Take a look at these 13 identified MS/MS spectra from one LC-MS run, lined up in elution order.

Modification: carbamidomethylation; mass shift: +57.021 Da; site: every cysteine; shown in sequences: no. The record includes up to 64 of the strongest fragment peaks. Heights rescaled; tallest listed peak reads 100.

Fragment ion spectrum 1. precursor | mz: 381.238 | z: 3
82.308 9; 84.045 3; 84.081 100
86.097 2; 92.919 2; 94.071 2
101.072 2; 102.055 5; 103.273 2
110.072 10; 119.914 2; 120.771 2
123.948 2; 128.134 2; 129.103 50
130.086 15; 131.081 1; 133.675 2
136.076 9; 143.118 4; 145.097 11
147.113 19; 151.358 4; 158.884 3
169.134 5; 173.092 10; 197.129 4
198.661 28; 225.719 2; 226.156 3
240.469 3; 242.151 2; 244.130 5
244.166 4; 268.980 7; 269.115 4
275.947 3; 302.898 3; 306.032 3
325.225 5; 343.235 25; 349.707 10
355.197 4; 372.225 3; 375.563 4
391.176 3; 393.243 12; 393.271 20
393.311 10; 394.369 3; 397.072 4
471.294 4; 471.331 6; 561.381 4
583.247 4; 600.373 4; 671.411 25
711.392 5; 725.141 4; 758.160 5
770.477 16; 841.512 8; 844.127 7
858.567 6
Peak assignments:
84.045,imm(E-18)
84.081,imm(K-17)
102.055,imm(E)
129.103,y1-18
130.086,y1-17
147.113,y1
242.151,int(AAV)
244.130,int(TAA)
325.225,y3-18
343.235,y3
355.197,b4-17
372.225,b4
375.563,precursor-17^3+
471.294,b5
471.331,y4
600.373,y5
671.411,y6
770.477,y7
841.512,y8
Hits:
#1 KTAAVAEKPVK, probability 0.99
Theoretical neutral mass: 1140.6867 Da
From protein: Protein RecA (recA, A0A0B7H0C5)
Measured neutral mass: 1140.692 Da
Order taken from the database: K1-A3, P9-V10

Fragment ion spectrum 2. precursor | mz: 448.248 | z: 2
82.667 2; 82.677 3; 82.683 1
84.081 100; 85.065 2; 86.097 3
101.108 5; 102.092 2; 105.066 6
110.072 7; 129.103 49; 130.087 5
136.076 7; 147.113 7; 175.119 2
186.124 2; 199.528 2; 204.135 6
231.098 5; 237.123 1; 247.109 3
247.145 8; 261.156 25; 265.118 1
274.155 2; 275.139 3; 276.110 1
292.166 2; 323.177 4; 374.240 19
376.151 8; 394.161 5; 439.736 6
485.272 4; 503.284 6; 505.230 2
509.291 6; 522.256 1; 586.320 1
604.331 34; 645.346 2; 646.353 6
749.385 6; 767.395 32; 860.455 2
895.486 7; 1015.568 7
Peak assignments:
84.081,imm(K-17)
86.097,imm(L/I)
101.108,a1
129.103,y1-18
130.087,y1-17
136.076,imm(Y)
147.113,y1
186.124,y2-18
204.135,y2
231.098,int(TE)
237.123,int(YT-28)
247.109,int(YT-18)
261.156,y3
265.118,int(YT)
274.155,b2-18
275.139,b2-17
292.166,b2
374.240,y4
376.151,int(YTE-18)
394.161,int(YTE)
439.736,precursor-17^2+
485.272,y5-18
503.284,y5
505.230,b4-17
522.256,b4
586.320,y6-18
604.331,y6
749.385,b7
767.395,y7
895.486,precursor
Hits:
#1 KYTEIGGK, probability 0.99
Theoretical neutral mass: 894.4811 Da
Measured neutral mass: 894.481 Da
Order taken from the database: none

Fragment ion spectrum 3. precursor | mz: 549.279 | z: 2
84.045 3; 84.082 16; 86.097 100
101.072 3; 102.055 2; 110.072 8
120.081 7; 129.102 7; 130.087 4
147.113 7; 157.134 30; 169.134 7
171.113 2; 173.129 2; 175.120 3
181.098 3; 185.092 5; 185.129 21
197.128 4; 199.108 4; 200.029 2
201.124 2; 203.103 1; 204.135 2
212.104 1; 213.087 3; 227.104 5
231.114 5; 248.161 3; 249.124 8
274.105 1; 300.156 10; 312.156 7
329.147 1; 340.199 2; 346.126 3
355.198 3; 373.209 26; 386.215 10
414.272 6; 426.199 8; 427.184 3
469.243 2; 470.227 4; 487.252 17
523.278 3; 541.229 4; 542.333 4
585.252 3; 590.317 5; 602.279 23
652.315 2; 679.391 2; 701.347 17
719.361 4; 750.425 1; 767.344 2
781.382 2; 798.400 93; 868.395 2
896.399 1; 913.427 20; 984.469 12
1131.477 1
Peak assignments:
84.045,imm(E-18)
84.082,imm(K-17)
86.097,imm(L/I)
102.055,imm(E)
129.102,y1-18
130.087,y1-17
147.113,y1
157.134,a2
169.134,int(PV-28)
185.092,int(DP-28)
185.129,b2
197.128,int(PV)
199.108,int(PE-28)
212.104,int(NP)
213.087,int(DP)
227.104,int(PE)
300.156,b3
312.156,int(DPV)
329.147,int(VDN)
355.198,y3-18
373.209,y3
426.199,int(PVDN)
427.184,int(DPVD)
469.243,y4-18
470.227,y4-17
487.252,y4
585.252,y5-17
602.279,y5
701.347,y6
798.400,y7
896.399,y8-17
913.427,y8
984.469,y9
Hits:
#1 IADPVDNPEK, probability 0.99
Theoretical neutral mass: 1096.5401 Da
From protein: Uncharacterized protein (FUT82_07795, A0A0B7GPS7)
Measured neutral mass: 1096.543 Da
Order taken from the database: P8-E9
Likely co-fragmented peptide: KGDTIFDTDEHPNR, charge 3, m/z 548.93; its peaks: y1 175.120, y3 386.215, y4 523.278, y5 652.315, y6 767.344, y7 868.395

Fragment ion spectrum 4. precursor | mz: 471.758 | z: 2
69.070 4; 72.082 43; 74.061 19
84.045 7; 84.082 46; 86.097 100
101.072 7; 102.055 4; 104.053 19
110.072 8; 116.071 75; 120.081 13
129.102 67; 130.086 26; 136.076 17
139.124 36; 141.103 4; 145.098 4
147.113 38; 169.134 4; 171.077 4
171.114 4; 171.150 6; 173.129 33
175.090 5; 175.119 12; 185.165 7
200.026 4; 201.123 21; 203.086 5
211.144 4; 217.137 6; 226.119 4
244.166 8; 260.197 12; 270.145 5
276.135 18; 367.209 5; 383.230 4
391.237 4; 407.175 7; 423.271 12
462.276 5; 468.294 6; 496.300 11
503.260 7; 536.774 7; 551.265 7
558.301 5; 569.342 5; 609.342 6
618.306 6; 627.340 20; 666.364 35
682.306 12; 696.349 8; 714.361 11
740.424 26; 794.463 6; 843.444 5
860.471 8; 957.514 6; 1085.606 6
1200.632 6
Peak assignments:
84.082,imm(K-17)
86.097,imm(L/I)
104.053,imm(M)
120.081,imm(F)
129.102,y1-18
130.086,y1-17
147.113,y1
260.197,y2
276.135,b2
391.237,y3
407.175,int(GFAM)
462.276,y4
551.265,b5
609.342,y5
618.306,b6-64
666.364,y6
682.306,b6
794.463,y7
Hits:
#1 M[Oxidation]KGFAMIK at M+1, probability 0.90
Theoretical neutral mass: 940.4874 Da
Measured neutral mass: 941.501 Da (M+1 peak)
Order taken from the database: none

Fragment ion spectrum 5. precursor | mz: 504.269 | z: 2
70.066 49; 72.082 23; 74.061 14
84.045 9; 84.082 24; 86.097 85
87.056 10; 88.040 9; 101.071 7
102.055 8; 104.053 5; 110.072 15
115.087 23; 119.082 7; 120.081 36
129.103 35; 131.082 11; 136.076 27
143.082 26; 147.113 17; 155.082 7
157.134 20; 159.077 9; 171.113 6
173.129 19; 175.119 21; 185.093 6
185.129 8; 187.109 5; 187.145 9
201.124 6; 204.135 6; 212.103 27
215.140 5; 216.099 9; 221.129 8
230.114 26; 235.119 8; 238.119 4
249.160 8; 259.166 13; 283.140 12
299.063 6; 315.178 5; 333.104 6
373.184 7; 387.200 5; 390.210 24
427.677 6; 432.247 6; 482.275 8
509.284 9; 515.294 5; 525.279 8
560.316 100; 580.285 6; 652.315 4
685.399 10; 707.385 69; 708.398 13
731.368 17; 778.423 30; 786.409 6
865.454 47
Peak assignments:
84.045,imm(Q-17)
86.097,imm(L/I)
101.071,imm(Q)
115.087,a2
120.081,imm(F)
131.082,int(AS-28)
143.082,b2
159.077,int(AS)
171.113,int(GI)
173.129,int(IS-28)
175.119,y1
201.124,int(IS)
212.103,b3-18
216.099,int(SQ)
230.114,b3
283.140,b4-18
373.184,y3-17
390.210,y3
560.316,y5
707.385,y6
778.423,y7
865.454,y8
Hits:
#1 AASAFGISQR, probability 0.99
Theoretical neutral mass: 1006.5196 Da
From protein: DNA primase (dnaG, A0A0B7GW32)
Measured neutral mass: 1006.523 Da
Order taken from the database: G6-I7, S8-Q9

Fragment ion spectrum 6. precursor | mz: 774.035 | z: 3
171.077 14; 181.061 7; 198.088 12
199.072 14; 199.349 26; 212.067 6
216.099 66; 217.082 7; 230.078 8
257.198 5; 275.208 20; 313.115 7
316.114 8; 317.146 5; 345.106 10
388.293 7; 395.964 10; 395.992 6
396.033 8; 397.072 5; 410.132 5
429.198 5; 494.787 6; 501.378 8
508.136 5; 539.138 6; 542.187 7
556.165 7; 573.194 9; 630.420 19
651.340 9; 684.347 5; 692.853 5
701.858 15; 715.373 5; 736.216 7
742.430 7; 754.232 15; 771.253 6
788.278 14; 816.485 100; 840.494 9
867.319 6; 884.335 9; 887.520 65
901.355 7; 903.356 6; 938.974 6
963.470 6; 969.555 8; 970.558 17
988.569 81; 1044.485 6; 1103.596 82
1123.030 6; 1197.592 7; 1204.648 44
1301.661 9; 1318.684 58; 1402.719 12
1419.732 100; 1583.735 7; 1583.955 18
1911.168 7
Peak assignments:
198.088,b2-18
199.072,b2-17
216.099,b2
217.082,int(TD)
230.078,int(ND)
257.198,y2-18
275.208,y2
313.115,b3-17
316.114,int(GEE)
317.146,int(TNT)
345.106,int(DND)
388.293,y3
429.198,int(GEEL)
494.787,y9^2+
501.378,y4
542.187,b5-17
630.420,y5
651.340,y12-17^2+
701.858,y13-17^2+
742.430,y6-17
771.253,b7-17
788.278,b7
816.485,y7
884.335,b8-17
887.520,y8
901.355,b8
938.974,y17^2+
970.558,y9-18
988.569,y9
1044.485,y19-17^2+
1103.596,y10
1204.648,y11
1301.661,y12-17
1318.684,y12
1402.719,y13-17
1419.732,y13
Hits:
#1 TNNNDNDITNTDTAGEELLKK, probability 0.99
Theoretical neutral mass: 2319.0826 Da
From protein: TIGR03545 family protein (FUT82_16175, A0A0B7GY81)
Measured neutral mass: 2319.083 Da
Order taken from the database: T1-N2, D5-D7, G15-E16

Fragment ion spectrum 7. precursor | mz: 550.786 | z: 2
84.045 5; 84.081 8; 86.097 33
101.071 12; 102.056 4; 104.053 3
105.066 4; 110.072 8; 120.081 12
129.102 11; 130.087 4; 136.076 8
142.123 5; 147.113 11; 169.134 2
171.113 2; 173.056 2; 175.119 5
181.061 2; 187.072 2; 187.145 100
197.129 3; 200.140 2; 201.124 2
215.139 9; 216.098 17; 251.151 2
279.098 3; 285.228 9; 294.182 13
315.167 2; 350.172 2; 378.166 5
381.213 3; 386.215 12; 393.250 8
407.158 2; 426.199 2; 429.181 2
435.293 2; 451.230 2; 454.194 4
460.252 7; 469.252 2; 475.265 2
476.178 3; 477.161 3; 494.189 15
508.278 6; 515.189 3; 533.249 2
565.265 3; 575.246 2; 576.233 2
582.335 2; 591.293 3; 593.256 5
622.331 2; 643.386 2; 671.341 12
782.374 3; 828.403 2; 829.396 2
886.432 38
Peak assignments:
84.045,imm(Q-17)
84.081,imm(K-17)
86.097,imm(L/I)
101.071,imm(Q)
120.081,imm(F)
129.102,y1-18
130.087,y1-17
136.076,imm(Y)
147.113,y1
187.145,a2
197.129,b2-18
201.124,int(IS)
215.139,b2
216.098,int(SQ)
279.098,int(YD)
294.182,y2
378.166,int(YDV)
393.250,y3
407.158,int(QYD)
494.189,int(SQYD)
508.278,y4
671.341,y5
782.374,y6-17
886.432,y7
Hits:
#1 TISQYDVFK, probability 0.99
Theoretical neutral mass: 1099.5550 Da
From protein: HAMP domain protein (FUT82_15920, A0A0B7H301)
Measured neutral mass: 1099.557 Da
Order taken from the database: T1-I2, S3-Q4

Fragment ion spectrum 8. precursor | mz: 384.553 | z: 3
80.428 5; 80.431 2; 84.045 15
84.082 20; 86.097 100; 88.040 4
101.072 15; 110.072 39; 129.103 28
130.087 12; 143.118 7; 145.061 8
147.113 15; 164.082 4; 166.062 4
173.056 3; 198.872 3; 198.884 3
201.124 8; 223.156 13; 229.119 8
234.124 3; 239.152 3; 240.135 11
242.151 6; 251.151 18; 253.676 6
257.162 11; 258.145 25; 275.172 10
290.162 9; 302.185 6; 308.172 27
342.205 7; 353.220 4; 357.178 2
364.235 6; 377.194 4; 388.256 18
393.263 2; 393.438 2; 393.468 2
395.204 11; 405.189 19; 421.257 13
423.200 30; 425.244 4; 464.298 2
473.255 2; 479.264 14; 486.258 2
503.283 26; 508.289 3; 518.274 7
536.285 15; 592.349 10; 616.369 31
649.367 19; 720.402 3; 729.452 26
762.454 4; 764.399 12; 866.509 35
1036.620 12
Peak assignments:
84.045,imm(Q-17)
84.082,imm(K-17)
86.097,imm(L/I)
101.072,imm(Q)
129.103,y1-18
130.087,y1-17
147.113,y1
257.162,y2-18
258.145,y2-17
275.172,y2
388.256,y3
425.244,y7^2+
503.283,b4
649.367,y5
764.399,b6
Hits:
#1 [Acetyl]-IFLSNFIQK, probability 0.95
Theoretical neutral mass: 1150.6386 Da
From protein: Uncharacterized protein (TPE_2287, S6A4T6)
Measured neutral mass: 1150.637 Da
Order taken from the database: I1-F2, L3-S4, N5-F6

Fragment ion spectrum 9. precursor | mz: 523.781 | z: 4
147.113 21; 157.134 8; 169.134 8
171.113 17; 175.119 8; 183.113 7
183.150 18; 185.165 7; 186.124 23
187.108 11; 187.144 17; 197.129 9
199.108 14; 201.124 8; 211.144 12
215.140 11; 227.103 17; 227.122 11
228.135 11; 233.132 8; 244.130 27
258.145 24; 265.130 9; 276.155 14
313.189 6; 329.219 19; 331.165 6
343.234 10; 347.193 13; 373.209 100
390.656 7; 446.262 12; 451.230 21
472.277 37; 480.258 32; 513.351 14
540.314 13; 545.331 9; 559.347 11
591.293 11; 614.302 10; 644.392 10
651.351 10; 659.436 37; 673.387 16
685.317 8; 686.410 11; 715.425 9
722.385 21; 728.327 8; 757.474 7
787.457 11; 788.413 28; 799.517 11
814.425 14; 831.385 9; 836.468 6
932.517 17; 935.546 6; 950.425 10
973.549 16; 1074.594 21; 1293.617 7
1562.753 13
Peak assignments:
147.113,y1
187.108,y3^2+
258.145,y2-18
276.155,y2
373.209,y3
472.277,y4
685.317,b7
686.410,y6
1293.617,b12
Hits:
#1 GTGKPEDEKFFGITIVPEK, probability 0.90
Theoretical neutral mass: 2091.0888 Da
Measured neutral mass: 2091.095 Da
Order taken from the database: G1-D7, E8-G12, T14-I15

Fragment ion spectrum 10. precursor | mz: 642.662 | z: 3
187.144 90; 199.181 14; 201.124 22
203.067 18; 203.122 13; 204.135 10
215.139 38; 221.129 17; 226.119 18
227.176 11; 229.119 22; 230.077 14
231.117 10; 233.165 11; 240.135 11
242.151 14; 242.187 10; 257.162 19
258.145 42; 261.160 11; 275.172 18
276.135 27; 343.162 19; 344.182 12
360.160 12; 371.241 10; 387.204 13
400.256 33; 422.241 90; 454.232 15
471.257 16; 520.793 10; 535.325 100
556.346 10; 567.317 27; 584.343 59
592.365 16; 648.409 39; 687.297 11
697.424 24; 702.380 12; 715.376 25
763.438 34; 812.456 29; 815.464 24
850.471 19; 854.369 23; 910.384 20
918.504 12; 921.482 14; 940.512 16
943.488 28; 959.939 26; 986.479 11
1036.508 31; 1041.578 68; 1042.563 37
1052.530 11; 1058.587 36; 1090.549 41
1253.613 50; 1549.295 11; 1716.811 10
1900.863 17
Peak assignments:
187.144,a2
204.135,y2
215.139,b2
230.077,int(GDG)
258.145,y5^2+
276.135,int(GAF)
344.182,b3
360.160,int(EVM)
400.256,y4
422.241,y8-18^2+
918.504,y9
1090.549,y11
1253.613,y12
Hits:
#1 TIEVMVYGDGAFKDPVGK, probability 0.90
Theoretical neutral mass: 1924.9605 Da
From protein: F420-0--gamma-glutamyl ligase (FUT82_04200, A0A0B7GWU1)
Measured neutral mass: 1924.964 Da
Order taken from the database: T1-I2, V4-V6, G8-D9, G10-K13, P15-V16, G17-K18
Likely co-fragmented peptide: LKDNLIDQGKEEMSDSDIIFQK, charge 4, m/z 642.33; its peaks: b2 242.187, y2 275.172, b4 471.257, y4 535.325, b5 584.343, y5 648.409, b6 697.424, y6 763.438, b7 812.456, y7 850.471, b8 940.512, y9 1052.530, b15 1716.811

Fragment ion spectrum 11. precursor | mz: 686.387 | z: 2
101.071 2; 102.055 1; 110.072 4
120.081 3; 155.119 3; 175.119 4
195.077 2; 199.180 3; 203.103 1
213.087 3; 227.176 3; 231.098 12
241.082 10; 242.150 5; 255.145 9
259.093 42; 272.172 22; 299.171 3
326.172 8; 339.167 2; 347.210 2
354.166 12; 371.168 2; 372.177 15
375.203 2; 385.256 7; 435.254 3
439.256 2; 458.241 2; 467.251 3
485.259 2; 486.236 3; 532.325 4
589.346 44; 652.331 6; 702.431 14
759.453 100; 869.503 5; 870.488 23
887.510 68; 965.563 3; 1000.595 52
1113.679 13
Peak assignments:
101.071,imm(Q)
102.055,a1
120.081,imm(F)
175.119,y1
199.180,int(IL-28)
227.176,int(IL)
231.098,a2
241.082,b2-18
242.150,int(LQ)
255.145,y2-17
259.093,b2
272.172,y2
299.171,int(LQG)
354.166,b3-18
372.177,b3
375.203,int(GIGF)
385.256,y3
467.251,b4-18
485.259,b4
532.325,y4
589.346,y5
652.331,b6-18
702.431,y6
759.453,y7
870.488,y8-17
887.510,y8
1000.595,y9
1113.679,y10
Hits:
#1 EEILQGIGFIPR, probability 0.99
Theoretical neutral mass: 1370.7558 Da
From protein: Serine--tRNA ligase (serS, A0A0B7GRK3)
Measured neutral mass: 1370.759 Da
Order taken from the database: none

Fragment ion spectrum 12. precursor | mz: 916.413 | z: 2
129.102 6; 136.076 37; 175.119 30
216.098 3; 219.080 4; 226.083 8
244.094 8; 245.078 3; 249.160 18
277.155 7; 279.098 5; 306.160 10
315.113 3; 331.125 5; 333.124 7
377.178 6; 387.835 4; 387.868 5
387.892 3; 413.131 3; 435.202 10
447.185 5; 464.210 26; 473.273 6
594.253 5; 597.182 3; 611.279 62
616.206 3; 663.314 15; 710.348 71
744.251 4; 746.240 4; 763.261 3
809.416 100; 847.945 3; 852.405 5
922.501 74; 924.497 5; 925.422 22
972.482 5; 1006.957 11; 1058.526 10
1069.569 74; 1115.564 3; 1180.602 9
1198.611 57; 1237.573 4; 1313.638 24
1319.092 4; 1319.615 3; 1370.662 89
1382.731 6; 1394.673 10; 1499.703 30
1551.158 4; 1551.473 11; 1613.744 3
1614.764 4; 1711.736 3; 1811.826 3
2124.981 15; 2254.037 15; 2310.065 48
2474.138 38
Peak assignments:
175.119,y1
216.098,int(NE-28)
219.080,b2
226.083,int(NE-18)
244.094,int(NE)
245.078,int(DE)
315.113,b3-18
331.125,int(SNE)
333.124,b3
377.178,y3
447.185,y4-17
464.210,y4
594.253,y5-17
611.279,y5
616.206,b6-18
710.348,y6
763.261,b7
809.416,y7
922.501,y8
1069.569,y9
1180.602,y10-18
1198.611,y10
1313.638,y11
1370.662,y12
1499.703,y13
1613.744,y14
Hits:
#1 MSNEGDEFIVVFSSDR, probability 0.99
Theoretical neutral mass: 1830.8094 Da
From protein: Sulfurtransferase-like selenium metabolism protein YedF (yedF, A0AAE6IVE8)
Measured neutral mass: 1830.811 Da
Order taken from the database: M1-S2, S14-D15

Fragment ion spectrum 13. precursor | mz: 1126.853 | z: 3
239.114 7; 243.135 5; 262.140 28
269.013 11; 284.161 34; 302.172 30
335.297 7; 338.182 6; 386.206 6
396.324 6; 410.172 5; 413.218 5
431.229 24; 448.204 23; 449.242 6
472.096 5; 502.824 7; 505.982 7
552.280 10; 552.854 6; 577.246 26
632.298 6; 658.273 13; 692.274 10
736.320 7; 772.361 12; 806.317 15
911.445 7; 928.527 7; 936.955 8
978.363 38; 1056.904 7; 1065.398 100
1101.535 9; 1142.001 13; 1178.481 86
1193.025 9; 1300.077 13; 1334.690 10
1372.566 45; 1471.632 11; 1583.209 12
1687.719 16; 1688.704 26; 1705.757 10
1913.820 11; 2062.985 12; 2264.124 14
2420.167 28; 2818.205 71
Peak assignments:
239.114,int(TH)
262.140,y2
284.161,b3-18
302.172,b3
338.182,int(VTH)
431.229,b4-18
448.204,y4
449.242,b4
577.246,y5
658.273,y12^2+
692.274,y6
736.320,y14^2+
806.317,y7
978.363,y9
1065.398,y10
1178.481,y11
1372.566,y13
1471.632,y14
1687.719,y16
Hits:
#1 TLSFLGYDVTHVMNITDVGHLSGDNDEGEDK, probability 0.90
Theoretical neutral mass: 3377.5358 Da
From protein: Cysteine--tRNA ligase (cysS, A0A0B7GS82)
Measured neutral mass: 3377.537 Da
Order taken from the database: T1-S3, L5-I15, T16-D17, G23-D24, G28-E29, D30-K31

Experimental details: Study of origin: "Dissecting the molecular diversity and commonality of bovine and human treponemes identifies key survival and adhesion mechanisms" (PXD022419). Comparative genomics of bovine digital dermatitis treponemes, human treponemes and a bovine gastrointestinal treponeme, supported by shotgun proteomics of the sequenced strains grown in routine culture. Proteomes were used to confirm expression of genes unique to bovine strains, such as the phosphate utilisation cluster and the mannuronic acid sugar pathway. The sample: organism: Treponema phagedenis; material: cell pellet. Digested with trypsin. These spectra were measured on Q Exactive.